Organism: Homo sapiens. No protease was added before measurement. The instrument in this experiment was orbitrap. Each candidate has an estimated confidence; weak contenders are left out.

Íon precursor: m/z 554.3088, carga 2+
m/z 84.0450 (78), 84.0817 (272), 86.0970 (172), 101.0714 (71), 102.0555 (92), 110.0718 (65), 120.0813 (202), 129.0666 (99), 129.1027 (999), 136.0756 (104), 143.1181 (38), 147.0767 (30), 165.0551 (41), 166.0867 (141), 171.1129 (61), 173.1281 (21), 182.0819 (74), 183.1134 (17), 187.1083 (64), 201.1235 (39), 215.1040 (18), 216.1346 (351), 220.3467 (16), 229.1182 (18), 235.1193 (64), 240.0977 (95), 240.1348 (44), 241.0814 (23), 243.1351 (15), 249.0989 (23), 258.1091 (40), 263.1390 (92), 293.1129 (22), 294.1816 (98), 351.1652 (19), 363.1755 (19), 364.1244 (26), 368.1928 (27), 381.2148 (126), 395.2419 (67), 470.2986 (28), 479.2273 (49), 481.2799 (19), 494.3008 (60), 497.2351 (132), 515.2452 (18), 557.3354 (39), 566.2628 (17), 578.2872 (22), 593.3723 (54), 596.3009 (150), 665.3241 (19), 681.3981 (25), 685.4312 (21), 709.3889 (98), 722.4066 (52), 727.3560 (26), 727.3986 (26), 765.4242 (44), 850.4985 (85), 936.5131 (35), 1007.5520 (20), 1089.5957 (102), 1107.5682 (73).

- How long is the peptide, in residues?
  Length: 9 residues.

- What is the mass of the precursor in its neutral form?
  Using (m/z − 1.00728) × 2, the mass is 1106.603 Da.

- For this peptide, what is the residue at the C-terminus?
  F = phenylalanine.

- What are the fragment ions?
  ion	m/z
y(1)+ +F	166.09
y(2)+ +K	294.18
y(3)+ +S	381.21
y(4)+ +I	494.30
y(5)+ +V	593.37
y(6)+ +E	722.41
y(7)+ +K	850.50
b(2)+ +EQ	258.11
b(4)+ +KE	515.25
b(6)+ +VI	727.40
y(8)-NH3++	481.28
b(2)-H2O+	240.10
b(2)-NH3+	241.08
b(3)-H2O+	368.19
b(4)-H2O+	497.24
b(5)-H2O+	596.30
b(6)-H2O+	709.39
a(1)+	102.06
internal-KEVI	470.30
immonium E-H2O	84.05
immonium K-NH3	84.08
immonium L/I	86.10
immonium Q	101.07
immonium F	120.08

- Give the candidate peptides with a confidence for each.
  - EQKEVISKF: almost certain, 99%

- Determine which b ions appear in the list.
  b2, b4 and b6.

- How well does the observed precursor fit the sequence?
  That is an error of +5.3 ppm, since the calculated m/z is 554.3059.